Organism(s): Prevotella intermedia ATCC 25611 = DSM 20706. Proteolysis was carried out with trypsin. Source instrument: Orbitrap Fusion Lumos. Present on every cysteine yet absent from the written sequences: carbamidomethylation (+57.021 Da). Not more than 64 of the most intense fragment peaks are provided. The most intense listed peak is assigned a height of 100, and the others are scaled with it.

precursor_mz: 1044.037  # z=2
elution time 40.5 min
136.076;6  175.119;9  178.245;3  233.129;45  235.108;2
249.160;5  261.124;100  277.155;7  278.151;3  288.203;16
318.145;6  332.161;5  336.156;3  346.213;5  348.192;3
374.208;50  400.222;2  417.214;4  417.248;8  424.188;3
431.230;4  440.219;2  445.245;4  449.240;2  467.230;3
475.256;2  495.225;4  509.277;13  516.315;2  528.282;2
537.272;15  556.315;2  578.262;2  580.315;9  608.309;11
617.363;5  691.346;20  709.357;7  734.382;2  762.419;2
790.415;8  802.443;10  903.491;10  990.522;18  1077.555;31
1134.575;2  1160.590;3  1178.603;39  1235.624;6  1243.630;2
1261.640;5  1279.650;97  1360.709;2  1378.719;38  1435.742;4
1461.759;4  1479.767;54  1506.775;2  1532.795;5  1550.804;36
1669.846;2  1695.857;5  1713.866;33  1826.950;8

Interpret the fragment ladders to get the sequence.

The precursor appears at m/z 1044.037 with charge 2+; its neutral mass is 2086.059 Da.

y series, read from the C-terminus, starting from water plus a proton (19.018):
y1 175.119: +156.101 = R
y2 288.203: +113.084 = L/I
y3 417.248: +129.045 = E
y4 516.315: +99.067 = V
y5 617.363: +101.048 = T
y7 802.443: +185.080 = a gap that may be A + N, or G + Q (this step gives no order)
y8 903.491: +101.048 = T
y9 990.522: +87.031 = S
y10 1077.555: +87.033 = S
y11 1178.603: +101.048 = T
y12 1279.650: +101.047 = T
y13 1378.719: +99.069 = V
y14 1479.767: +101.048 = T
y15 1550.804: +71.037 = A
y16 1713.866: +163.062 = Y
y17 1826.950: +113.084 = L/I
The last y ion falls 260.12 short of MH+, which corresponds to a gap that may be L/I + M(+15.99), or P + Y (this step gives no order)

b series from the N-terminal end, starting value H+ (1.007):
b2 261.124: +260.117 = a gap that may be L/I + M(+15.99), or P + Y (this step gives no order)
b3 374.208: +113.084 = L/I
b4 537.272: +163.064 = Y
b5 608.309: +71.037 = A
b6 709.357: +101.048 = T

That gives [gap 260.117]LYATVTTSST[gap 185.080]TVELR; these steps do not settle the rest. Any L could be I.

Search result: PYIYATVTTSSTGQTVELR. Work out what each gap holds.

Gap 260.117 -> PY (260.116)
Gap 185.080 -> GQ (185.080)
Its calculated mass is 2086.058 Da, and the precursor gives 2086.059.

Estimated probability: 99%
Peak assignments: 136.08 (Y immonium) | 175.12 (y1) | 233.13 (a2) | 235.11 (int. YA) | 249.16 (int. YI-CO) | 261.12 (b2) | 277.16 (int. YI) | 288.20 (y2) | 318.15 (int. YAT-H2O) | 336.16 (int. YAT) | 346.21 (a3) | 348.19 (int. IYA) | 374.21 (b3) | 400.22 (y3-NH3) | 417.25 (y3) | 440.22 (int. YIY) | 449.24 (int. IYAT) | 509.28 (a4) | 516.32 (y4) | 537.27 (b4) | 580.32 (a5) | 608.31 (b5) | 617.36 (y5) | 691.35 (b6-H2O) | 709.36 (b6) | 790.42 (b7-H2O) | 802.44 (y7) | 903.49 (y8) | 990.52 (y9) | 1077.56 (y10) | 1160.59 (y11-H2O) | 1178.60 (y11) | 1261.64 (y12-H2O) | 1279.65 (y12) | 1360.71 (y13-H2O) | 1378.72 (y13) | 1461.76 (y14-H2O) | 1479.77 (y14) | 1532.80 (y15-H2O) | 1550.80 (y15) | 1695.86 (y16-H2O) | 1713.87 (y16) | 1826.95 (y17)